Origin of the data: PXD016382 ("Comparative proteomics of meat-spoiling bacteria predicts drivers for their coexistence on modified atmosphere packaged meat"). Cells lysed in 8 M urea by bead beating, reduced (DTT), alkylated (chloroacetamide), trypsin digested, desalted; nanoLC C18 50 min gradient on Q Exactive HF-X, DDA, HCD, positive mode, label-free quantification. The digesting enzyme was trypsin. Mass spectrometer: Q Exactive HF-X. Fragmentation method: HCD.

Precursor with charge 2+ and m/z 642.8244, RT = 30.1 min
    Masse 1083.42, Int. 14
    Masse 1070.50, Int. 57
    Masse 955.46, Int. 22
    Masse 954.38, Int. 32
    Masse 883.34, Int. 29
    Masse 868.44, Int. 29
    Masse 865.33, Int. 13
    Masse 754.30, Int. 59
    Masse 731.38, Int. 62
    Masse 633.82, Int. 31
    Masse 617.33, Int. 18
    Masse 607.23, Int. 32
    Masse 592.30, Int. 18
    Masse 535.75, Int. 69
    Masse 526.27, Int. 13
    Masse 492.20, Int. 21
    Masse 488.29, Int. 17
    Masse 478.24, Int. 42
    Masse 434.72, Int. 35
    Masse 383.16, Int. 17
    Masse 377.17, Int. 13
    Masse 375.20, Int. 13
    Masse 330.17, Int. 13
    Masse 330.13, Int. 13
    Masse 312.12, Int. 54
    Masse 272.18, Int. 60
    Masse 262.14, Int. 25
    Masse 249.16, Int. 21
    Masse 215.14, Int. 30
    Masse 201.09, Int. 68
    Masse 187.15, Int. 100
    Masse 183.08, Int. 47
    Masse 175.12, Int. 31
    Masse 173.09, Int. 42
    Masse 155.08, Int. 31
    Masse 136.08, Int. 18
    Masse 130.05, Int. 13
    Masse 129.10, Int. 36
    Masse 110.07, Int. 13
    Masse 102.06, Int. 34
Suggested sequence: TLDSHNELAER (confident)
Mods: none
Chemical formula: C52H85N17O21
Precursor mass error: +18.4 ppm
Matched intensity: 61%
Neutral mass: 1283.634 Da
Specificity: one end was not made by the enzyme
Order not fixed by the main ion series: A9-E10
Annotated peaks: {"187.15": "a2", "535.75": "y9++", "201.09": "internal-AE", "731.38": "y6", "1070.50": "y9", "183.08": "internal-AE-H2O", "478.24": "y8++", "173.09": "internal-AE-CO", "434.72": "y7++", "102.06": "immonium E", "175.12": "y1", "633.82": "precursor-H2O++", "215.14": "b2", "868.44": "y7", "955.46": "y8", "592.30": "y10++", "617.33": "y5", "488.29": "y4", "330.17": "b3", "375.20": "y3", "110.07": "immonium H"}